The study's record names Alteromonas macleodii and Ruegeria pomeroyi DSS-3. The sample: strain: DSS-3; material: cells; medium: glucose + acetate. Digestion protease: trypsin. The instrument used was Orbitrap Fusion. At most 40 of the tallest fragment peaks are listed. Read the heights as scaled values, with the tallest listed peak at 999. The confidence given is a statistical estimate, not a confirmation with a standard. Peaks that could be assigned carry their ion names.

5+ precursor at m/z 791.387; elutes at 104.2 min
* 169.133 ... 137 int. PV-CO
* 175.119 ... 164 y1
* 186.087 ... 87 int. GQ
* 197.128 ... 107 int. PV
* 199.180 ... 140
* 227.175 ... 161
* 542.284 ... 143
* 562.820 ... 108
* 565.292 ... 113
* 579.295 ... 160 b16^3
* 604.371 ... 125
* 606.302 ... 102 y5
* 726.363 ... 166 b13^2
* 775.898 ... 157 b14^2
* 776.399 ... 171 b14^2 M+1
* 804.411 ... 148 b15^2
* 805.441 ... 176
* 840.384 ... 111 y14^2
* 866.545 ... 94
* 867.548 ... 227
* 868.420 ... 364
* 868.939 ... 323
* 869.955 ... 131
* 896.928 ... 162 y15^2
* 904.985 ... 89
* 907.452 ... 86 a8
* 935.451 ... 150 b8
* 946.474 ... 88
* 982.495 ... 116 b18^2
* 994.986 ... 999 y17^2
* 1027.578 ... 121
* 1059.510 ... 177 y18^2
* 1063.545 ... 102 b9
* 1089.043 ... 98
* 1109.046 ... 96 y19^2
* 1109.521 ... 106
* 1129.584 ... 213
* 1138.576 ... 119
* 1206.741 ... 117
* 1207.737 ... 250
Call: RPNEAMHVKPYGAVGQVEPVLC(+57.02)NLRDDNSVAQTMR with an M+1 precursor - leaning / RPNEAMHVKPYGAVGQ(+0.98)VEPVLC(+57.02)NLRDDNSVAQTMR - doubtful
The 1 Da shift has two readings: isotope or deamidation.
Neutral mass: 3951.899 Da (M+1 peak)